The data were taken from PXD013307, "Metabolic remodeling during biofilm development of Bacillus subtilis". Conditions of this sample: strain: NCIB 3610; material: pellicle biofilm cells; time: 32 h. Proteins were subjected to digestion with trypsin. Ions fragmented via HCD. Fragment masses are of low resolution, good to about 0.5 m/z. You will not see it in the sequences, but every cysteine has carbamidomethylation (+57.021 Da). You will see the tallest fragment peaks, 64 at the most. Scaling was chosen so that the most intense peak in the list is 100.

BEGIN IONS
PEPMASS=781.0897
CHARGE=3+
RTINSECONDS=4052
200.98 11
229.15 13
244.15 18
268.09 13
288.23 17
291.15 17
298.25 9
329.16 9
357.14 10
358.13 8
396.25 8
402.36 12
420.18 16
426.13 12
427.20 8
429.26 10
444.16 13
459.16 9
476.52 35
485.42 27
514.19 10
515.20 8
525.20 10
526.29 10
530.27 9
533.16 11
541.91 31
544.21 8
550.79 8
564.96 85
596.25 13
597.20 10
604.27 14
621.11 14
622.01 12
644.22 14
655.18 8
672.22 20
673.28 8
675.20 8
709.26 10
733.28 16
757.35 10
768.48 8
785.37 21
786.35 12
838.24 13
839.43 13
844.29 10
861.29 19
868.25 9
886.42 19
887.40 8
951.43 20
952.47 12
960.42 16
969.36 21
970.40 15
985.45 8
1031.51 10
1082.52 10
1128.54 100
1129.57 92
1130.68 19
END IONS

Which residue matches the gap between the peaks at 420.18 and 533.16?
The observed gap, 112.98, agrees with the residue mass of leucine or isoleucine (L/I), 113.08.

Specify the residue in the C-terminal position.
Lysine (K).

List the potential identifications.
IDQSLDITTILPAVQEAIESGK - high

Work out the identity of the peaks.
{"a2": 200.98, "b2": 229.15, "y3": 291.15, "a3": 329.16, "b3": 357.14, "y4": 420.18, "b4-H2O": 426.13, "b4": 444.16, "y5": 533.16, "y11²⁺": 564.96, "y6": 604.27, "b6-NH3": 655.18, "b6": 672.22, "b6 M+1": 673.28, "y7": 733.28, "a7": 757.35, "b7": 785.37, "b7 M+1": 786.35, "y8": 861.29, "b8": 886.42, "b8 M+1": 887.40, "y9": 960.42, "y10": 1031.51, "b10-H2O": 1082.52, "y11": 1128.54}

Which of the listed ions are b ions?
b2, b3, b4, b6, b7 and b8.

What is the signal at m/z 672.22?
The annotation at m/z 672.22 is b6, which stands for the first 6 residues (IDQSLD), charge 1+.